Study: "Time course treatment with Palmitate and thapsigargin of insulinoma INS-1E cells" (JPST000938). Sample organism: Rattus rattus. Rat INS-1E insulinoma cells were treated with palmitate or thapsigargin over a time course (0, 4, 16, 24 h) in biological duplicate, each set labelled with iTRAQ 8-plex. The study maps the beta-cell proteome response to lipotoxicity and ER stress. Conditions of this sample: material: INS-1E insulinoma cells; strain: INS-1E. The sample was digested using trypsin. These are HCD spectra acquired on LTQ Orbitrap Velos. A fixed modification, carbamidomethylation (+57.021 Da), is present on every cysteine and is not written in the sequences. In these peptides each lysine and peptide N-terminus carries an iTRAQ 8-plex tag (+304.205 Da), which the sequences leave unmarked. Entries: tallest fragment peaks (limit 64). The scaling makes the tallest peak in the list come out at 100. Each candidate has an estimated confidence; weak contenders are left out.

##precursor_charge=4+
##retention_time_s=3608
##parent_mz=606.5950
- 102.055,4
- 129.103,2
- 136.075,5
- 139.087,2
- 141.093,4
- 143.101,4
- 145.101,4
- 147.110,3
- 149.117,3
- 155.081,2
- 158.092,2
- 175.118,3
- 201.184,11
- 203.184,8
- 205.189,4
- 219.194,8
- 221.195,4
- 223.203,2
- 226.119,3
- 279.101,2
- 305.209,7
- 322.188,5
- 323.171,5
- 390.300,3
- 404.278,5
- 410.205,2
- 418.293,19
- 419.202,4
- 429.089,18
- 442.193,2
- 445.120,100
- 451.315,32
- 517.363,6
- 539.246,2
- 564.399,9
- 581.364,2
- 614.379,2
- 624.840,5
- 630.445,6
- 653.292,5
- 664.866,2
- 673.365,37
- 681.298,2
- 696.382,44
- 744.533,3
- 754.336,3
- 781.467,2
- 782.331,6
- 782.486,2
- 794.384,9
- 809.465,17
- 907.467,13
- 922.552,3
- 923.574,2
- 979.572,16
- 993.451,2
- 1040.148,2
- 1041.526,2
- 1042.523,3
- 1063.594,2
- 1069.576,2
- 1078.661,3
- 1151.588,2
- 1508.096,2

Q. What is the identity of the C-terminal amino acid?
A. K (lysine).

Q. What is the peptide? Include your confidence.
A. LYDILGVPPGASENELK
Reliability: very strong

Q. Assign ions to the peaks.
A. E immonium at 102.06; Y immonium at 136.08; internal-PGA at 226.12; whole tag at 305.21; internal-PPGA at 323.17; a1 at 390.30; internal-PPGAS at 410.21; b1 at 418.29; internal-PGASE at 442.19; y1 at 451.32; internal-PPGASE at 539.25; y2 at 564.40; b2 at 581.36; y9++ at 624.84; y10++ at 673.37; b3 at 696.38; a4 at 781.47; b4 at 809.47; b5 at 922.55; b6 at 979.57

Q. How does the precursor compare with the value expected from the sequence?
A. Since the calculated m/z is 606.5965, the error works out to -2.5 ppm.

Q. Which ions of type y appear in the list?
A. y1, y2, y9 and y10.